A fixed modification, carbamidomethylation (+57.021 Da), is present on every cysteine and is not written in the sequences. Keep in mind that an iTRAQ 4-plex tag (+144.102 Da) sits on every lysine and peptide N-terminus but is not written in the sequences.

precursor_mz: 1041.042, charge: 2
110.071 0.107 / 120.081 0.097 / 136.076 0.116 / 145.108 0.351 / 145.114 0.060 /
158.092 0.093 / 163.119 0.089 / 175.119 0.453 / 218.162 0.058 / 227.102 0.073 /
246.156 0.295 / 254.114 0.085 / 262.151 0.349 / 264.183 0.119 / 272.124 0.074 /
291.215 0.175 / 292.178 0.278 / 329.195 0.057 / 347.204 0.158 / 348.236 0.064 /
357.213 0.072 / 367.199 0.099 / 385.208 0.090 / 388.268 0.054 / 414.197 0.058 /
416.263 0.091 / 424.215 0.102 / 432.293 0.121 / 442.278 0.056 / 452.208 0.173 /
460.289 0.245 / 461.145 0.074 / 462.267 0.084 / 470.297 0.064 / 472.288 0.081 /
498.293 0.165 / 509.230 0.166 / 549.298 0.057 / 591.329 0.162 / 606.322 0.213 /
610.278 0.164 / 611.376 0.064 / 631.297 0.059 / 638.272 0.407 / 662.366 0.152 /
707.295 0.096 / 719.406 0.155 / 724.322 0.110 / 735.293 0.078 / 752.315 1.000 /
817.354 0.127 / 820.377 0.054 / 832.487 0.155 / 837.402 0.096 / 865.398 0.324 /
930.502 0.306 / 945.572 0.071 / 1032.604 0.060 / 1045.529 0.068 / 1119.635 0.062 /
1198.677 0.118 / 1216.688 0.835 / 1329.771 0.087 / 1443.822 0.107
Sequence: FCGENLPSSILIGSSSIR
Estimated probability: 0.99
Mods: only the fixed ones; Chemical formula: C87[13C]3H149N24[15N]O29S; Theoretical neutral mass: 2080.0745 Da; Share of listed intensity explained: 65%; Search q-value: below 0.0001; Source protein: Ovochymase-2 (Ovch2, Q7M761); Measured neutral mass: 2080.069 Da
Peak identities:
y1+	175.119
y4+	462.267
y5+	549.298
y6+	606.322
y7+	719.406
y8+	832.487
y9+	945.572
y10+	1032.604
y11+	1119.635
y12+	1216.688
y13+	1329.771
y14+	1443.822
b1+	292.178
b2+	452.208
b3+	509.230
b4+	638.272
b5+	752.315
b6+	865.398
y1-NH3+	158.092
y12-H2O+	1198.677
b5-NH3+	735.293
a1+	264.183
a2+	424.215
a4+	610.278
a5+	724.322
a6+	837.402
internal-PSS-H2O	254.114
internal-PSS	272.124
internal-LPSS	385.208
internal-GENL	414.197
internal-CGEN	461.145
internal-PSSIL	498.293
internal-PSSILI	611.376
imm(F)	120.081
intact tag	145.108

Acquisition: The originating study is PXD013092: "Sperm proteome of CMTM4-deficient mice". Source species: Mus musculus. Experimental condition: material: sperm; itraq mix: Cmtm4 knockout and wild type. The protease here was trypsin. Acquisition instrument: Q Exactive.